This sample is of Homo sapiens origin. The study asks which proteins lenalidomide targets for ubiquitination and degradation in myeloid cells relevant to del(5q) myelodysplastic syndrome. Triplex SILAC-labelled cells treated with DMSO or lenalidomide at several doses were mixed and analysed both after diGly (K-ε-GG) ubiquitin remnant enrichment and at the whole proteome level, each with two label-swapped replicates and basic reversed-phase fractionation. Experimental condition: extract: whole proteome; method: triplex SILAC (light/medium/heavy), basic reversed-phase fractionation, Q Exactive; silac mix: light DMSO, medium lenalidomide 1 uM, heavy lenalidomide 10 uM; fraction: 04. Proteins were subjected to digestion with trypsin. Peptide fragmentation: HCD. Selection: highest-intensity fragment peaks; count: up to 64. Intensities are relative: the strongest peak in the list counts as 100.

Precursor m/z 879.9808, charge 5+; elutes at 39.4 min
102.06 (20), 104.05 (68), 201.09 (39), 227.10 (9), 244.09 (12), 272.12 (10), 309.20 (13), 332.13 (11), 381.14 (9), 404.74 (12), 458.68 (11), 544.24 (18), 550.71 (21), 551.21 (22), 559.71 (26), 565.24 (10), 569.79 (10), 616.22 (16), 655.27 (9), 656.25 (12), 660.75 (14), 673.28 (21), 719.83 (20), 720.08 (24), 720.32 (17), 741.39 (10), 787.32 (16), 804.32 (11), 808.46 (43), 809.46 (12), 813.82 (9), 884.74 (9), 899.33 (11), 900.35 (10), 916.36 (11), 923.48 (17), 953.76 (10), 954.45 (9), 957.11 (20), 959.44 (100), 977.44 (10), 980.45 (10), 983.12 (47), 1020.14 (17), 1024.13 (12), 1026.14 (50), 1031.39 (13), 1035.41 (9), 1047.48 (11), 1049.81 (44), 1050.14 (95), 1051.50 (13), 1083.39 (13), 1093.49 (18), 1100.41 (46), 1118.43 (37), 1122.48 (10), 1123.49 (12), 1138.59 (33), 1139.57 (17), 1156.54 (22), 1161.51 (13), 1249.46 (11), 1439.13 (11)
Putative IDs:
#1 QASEQENEDSMAEAPESNHPEDQETM[Oxidation]ETISQDPEHKGPK, 85%
Modifications: oxidation on M26 | Elemental formula: C176H271N51O77S2 | Mass error: +8.6 ppm | Share of listed intensity explained: 59% | Cleavages seen: 11 of 38 | Source protein: tRNA (adenine(58)-N(1))-methyltransferase non-catalytic subunit TRM6 (TRMT6, Q9UJA5) | Observed mass: 4394.868 Da
Annotated peaks:
ion	m/z
y20^2	1156.54
y25^3	959.44
y26^3	983.12
y27^3	1026.14
y28^3	1049.81
y29^3	1093.49
y30^3	1122.48
b5	544.24
b6	673.28
b7	787.32
b8	916.36
b9	1031.39
b10	1118.43
b11	1249.46
y17-NH3^2	977.44
b6-H2O	655.27
b6-NH3	656.25
b8-NH3	899.33
b10-H2O	1100.41
AE internal	201.09
PE internal	227.10
EN internal	244.09
AEA internal	272.12
MAE internal	332.13
PESNH internal	565.24
imm E	102.06
imm M	104.05
y28^3 iso1	1050.14